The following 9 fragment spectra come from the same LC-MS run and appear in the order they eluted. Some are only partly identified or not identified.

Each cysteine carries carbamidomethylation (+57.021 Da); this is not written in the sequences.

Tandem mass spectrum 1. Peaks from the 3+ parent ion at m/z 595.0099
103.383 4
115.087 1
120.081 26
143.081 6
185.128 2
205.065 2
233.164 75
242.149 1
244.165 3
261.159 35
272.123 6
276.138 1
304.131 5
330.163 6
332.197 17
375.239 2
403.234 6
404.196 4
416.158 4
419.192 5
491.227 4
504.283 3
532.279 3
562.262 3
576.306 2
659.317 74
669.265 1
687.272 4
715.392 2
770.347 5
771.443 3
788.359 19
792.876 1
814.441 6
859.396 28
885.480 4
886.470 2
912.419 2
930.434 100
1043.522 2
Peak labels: 532.279 [y4], 771.443 [y14(2+)], 242.149 [b2]
Proposed peptide: IQILTSSRPIAANDKR
How sure: 55%
Other contenders: IQILTSSRPLAANDKR 5%
The sequence fits with Ile and with Leu.
Probably mixed in: FIAAEPASCPK, charge 2, m/z 595.80; its peaks: 244.165 [y2], 261.159 [b2], 332.197 [b3], 403.234 [b4], 404.196 [y3], 491.227 [y4], 562.262 [y5], 659.317 [y6], 788.359 [y7], 859.396 [y8], 930.434 [y9], 1043.522 [y10]

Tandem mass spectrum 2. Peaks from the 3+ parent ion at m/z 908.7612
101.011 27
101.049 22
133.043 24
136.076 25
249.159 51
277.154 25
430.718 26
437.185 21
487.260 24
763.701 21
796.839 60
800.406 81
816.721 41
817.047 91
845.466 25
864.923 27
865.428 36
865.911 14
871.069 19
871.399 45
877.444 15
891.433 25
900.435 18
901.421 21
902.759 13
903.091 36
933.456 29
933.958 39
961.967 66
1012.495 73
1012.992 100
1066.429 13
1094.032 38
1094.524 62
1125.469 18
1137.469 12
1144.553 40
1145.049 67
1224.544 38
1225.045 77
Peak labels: 430.718 [y8(2+)], 487.260 [y9(2+)], 800.406 [y15(2+)], 864.923 [y16(2+)], 933.456 [y17(2+)], 961.967 [y18(2+)], 1012.495 [y19(2+)], 1094.032 [y20(2+)], 1144.553 [y21(2+)], 1224.544 [y22(2+)], 871.069 [y23(3+)], 277.154 [b2], 437.185 [b3], 1125.469 [b9], 249.159 [a2], 902.759 [p-H2O(3+)], 903.091 [p-NH3(3+)], 133.043 [imm(C(cam))], 136.076 [imm(Y)], 865.428 [y16(2+) iso1], 871.399 [y23(3+) iso1], 933.958 [y17(2+) iso1], 1012.992 [y19(2+) iso1], 1145.049 [y21(2+) iso1], 1225.045 [y22(2+) iso1]
Proposed peptide: LYCTYTGHEPGTIEELPSSGSNRR
How sure: 90%
Other contenders: nothing close
Formula: C115H178N34O41S
Precursor error: +0.3 ppm

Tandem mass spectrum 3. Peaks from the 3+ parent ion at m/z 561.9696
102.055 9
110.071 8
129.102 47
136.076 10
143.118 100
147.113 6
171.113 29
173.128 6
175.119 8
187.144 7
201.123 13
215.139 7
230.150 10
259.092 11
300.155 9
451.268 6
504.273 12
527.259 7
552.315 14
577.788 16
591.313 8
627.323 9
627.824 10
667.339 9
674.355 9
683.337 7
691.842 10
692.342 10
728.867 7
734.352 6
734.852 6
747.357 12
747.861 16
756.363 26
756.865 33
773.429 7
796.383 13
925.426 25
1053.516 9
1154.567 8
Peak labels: 147.113 [y1], 591.313 [y5], 728.867 [y13(2+)], 129.102 [y1-H2O], 102.055 [imm(E)], 110.071 [imm(H)]
Proposed peptide: KVLADLAMNHPEAFK
How sure: 60%
Other contenders: nothing close
Probably mixed in: GLEEVTKEEDTYLR, charge 3, m/z 561.28; its peaks: 171.113 [b2], 175.119 [y1], 300.155 [b3], 451.268 [y3], 552.315 [y4], 667.339 [y5], 796.383 [y6], 925.426 [y7], 1053.516 [y8], 1154.567 [y9]

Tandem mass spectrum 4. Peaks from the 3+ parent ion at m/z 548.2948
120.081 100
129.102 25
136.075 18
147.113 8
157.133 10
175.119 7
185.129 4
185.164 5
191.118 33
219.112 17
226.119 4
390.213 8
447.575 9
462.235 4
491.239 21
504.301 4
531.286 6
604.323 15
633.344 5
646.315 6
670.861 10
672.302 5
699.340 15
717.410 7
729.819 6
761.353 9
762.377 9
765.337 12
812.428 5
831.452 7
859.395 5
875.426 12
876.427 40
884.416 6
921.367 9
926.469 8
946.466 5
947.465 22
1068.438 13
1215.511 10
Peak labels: 175.119 [y1], 491.239 [y4], 604.323 [y5], 717.410 [y6], 831.452 [y7], 699.340 [b6], 812.428 [b7], 926.469 [b8]
Proposed peptide: TERPTNLNLLCGVR
How sure: 90%
Other contenders: nothing close
Formula: C68H119N23O22S
Precursor error: +0.3 ppm
Probably mixed in: IADKFFCDDEINR, charge 3, m/z 548.26; its peaks: 185.129 [b2], 531.286 [y4], 646.315 [y5], 921.367 [y7], 1068.438 [y8], 1215.511 [y9]

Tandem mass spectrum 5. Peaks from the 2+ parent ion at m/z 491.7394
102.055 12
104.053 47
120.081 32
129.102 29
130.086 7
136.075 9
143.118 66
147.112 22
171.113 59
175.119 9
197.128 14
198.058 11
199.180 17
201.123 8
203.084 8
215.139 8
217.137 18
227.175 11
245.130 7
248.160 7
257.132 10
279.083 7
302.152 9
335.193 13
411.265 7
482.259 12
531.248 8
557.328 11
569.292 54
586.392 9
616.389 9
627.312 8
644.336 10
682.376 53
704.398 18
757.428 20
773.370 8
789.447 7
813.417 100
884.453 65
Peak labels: 147.112 [y1], 557.328 [y5], 704.398 [y6], 279.083 [b2], 129.102 [y1-H2O], 130.086 [y1-NH3], 102.055 [imm(E)], 104.053 [imm(M)], 120.081 [imm(F)]
Proposed peptide: M[+15.9949]MFPLAEK
How sure: 45%
Other contenders: MM[+15.9949]FPLAEK 45%
The peaks do not settle the modification site.
Probably mixed in: VAMLSFSTK, charge 2, m/z 492.26; its peaks: 171.113 [b2], 248.160 [y2], 302.152 [b3], 335.193 [y3], 482.259 [y4], 569.292 [y5], 682.376 [y6], 813.417 [y7], 884.453 [y8]

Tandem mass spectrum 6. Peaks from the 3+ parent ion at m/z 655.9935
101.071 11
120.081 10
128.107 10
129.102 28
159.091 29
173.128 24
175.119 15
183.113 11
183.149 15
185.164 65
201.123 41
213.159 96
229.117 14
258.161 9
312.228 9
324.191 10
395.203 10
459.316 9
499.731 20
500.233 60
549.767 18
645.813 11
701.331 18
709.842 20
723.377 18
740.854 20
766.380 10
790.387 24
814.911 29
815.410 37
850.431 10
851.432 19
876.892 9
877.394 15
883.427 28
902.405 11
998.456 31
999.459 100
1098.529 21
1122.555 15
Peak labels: 175.119 [y1], 395.203 [y3], 723.377 [y6], 851.432 [y7], 1122.555 [y10], 740.854 [y13(2+)], 790.387 [y14(2+)], 883.427 [y15(2+)], 201.123 [b2], 183.113 [b2-H2O], 998.456 [b9-H2O], 499.731 [b9-H2O(2+)], 173.128 [a2], 101.071 [imm(Q)], 159.091 [imm(W)]
Proposed peptide: VTWVDDKGDVQTNLGYR
How sure: 99%
Other contenders: nothing close
Formula: C86H132N24O29
Precursor error: -0.3 ppm

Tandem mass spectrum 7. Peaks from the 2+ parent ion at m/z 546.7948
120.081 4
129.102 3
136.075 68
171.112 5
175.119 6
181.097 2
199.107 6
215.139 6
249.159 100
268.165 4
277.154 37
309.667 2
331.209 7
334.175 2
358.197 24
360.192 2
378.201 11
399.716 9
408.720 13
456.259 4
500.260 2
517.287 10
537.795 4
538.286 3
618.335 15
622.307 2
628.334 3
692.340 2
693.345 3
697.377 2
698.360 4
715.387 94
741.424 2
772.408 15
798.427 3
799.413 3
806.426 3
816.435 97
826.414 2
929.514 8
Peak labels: 175.119 [y1], 331.209 [y3], 517.287 [y4], 618.335 [y5], 715.387 [y6], 358.197 [y6(2+)], 816.435 [y7], 408.720 [y7(2+)], 929.514 [y8], 277.154 [b2], 378.201 [b3], 500.260 [y4-NH3], 697.377 [y6-H2O], 698.360 [y6-NH3], 798.427 [y7-H2O], 799.413 [y7-NH3], 399.716 [y7-H2O(2+)], 456.259 [y8-H2O(2+)], 360.192 [b3-H2O], 249.159 [a2], 538.286 [p-NH3(2+)], 171.112 [int TP-CO], 181.097 [int TP-H2O], 199.107 [int TP], 215.139 [int IT], 136.075 [imm(Y)]
Proposed peptide: YITPTWGVR
How sure: 99%
Other contenders: nothing close
Formula: C52H77N13O13
Precursor error: -1.2 ppm

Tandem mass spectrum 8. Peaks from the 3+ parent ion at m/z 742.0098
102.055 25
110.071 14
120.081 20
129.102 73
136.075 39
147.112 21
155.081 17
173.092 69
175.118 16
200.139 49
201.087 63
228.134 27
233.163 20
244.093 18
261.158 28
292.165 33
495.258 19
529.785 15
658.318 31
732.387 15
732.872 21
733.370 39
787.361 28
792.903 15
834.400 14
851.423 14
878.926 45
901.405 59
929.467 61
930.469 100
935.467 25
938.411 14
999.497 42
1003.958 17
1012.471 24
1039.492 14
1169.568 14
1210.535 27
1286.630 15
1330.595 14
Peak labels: 147.112 [y1], 495.258 [y4], 658.318 [y5], 787.361 [y6], 901.405 [y7], 1330.595 [y11], 1012.471 [y17(2+)], 201.087 [b2], 1210.535 [b11], 129.102 [y1-H2O], 1003.958 [y17-NH3(2+)], 173.092 [a2], 102.055 [imm(E)], 110.071 [imm(H)], 120.081 [imm(F)], 136.075 [imm(Y)]
Proposed peptide: AEENISHLSDNLNEYNFSK
How sure: 99%
Other contenders: nothing close
Formula: C95H142N26O36
Precursor error: -0.2 ppm

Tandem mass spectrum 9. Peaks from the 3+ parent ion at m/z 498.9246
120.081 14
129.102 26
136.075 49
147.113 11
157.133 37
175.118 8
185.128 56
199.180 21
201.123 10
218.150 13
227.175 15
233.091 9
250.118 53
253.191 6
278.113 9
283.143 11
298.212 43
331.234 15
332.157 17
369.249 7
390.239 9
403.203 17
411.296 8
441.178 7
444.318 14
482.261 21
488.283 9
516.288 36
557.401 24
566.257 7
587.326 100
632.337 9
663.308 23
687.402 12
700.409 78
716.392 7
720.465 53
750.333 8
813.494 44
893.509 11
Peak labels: 175.118 [y1], 566.257 [y4], 663.308 [y5], 332.157 [y5(2+)], 750.333 [y6], 632.337 [b6], 120.081 [imm(F)]
Proposed peptide: FKGLGEISPDEFR
How sure: 90%
Other contenders: nothing close
Formula: C68H103N17O21
Precursor error: +0.4 ppm
Probably mixed in: NYYLLIAK, charge 2, m/z 499.29; its peaks: 147.113 [y1], 218.150 [y2], 278.113 [b2], 331.234 [y3], 441.178 [b3], 444.318 [y4], 557.401 [y5], 720.465 [y6]

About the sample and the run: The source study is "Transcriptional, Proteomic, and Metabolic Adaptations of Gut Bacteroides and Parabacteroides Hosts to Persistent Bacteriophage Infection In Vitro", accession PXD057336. Proteins were digested with trypsin. The fragmentation method was HCD, and the measurements were made on Orbitrap Exploris 480.